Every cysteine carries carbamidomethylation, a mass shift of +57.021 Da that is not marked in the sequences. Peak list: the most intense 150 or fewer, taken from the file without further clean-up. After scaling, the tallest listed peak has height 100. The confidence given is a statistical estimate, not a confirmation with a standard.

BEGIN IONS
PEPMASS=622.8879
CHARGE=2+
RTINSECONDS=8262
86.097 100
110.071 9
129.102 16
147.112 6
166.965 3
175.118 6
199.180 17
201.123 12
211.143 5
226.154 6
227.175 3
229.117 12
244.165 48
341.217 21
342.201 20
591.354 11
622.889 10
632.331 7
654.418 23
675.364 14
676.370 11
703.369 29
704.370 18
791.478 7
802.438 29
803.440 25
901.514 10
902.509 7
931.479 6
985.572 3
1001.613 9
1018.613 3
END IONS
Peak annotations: y1+ +K 147.112, y2+ +P 244.165, y6+ 654.418, y7+ +H 791.478, y9+ +NI 1018.613, b2+ +LL 227.175, b3+ +N 341.217, b5+ +IH 591.354, b9+ 1001.613, y1-H2O+ 129.102, y2-H2O+ 226.154, a2+ 199.180, precursor++ 622.889, int SL 201.123, int LP 211.143, imm L/I 86.097, imm H 110.071
Leading candidate: LLNIHPSLLPK
Probability: 99%
Formula: C59H101N15O14
Theoretical neutral mass: 1243.7652 Da
Error: -3.2 ppm
Intensity explained: 60%
Bond coverage: 6 of 10
Protein match: Phosphoribosylglycinamide formyltransferase (purN, Q88MB0)
Species: Pseudomonas putida
Order not shown by the fragments: P6-L9

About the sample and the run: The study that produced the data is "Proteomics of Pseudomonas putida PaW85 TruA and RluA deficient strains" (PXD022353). This one is from Pseudomonas putida KT2440. Recorded for this sample: strain: PaW85 (KT2440 isogenic); material: whole cells; genotype: rluA deletion; medium: M9 glucose + casamino acids; time: mid-log phase. The sample was digested using trypsin. Acquisition instrument: LTQ Orbitrap XL.